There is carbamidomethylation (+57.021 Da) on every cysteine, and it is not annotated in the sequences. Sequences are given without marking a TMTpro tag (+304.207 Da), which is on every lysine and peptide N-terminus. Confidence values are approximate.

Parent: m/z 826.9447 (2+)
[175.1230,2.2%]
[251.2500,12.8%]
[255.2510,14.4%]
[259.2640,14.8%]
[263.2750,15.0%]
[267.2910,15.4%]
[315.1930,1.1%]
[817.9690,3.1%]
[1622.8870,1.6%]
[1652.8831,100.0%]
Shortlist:
1. SLNVSSSVNQASR	low
Explained peaks: 1652.8831: p

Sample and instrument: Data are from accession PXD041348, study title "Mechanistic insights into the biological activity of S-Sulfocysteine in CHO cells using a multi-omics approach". This one is from Cricetulus griseus. Sample conditions: run type: fraction series; strain: CHO-K1 GS; material: cells; extract: tryptic peptides, high pH reversed-phase fraction; fraction: fraction 3. Digestion of the proteins employed trypsin. Instrument = timsTOF Pro.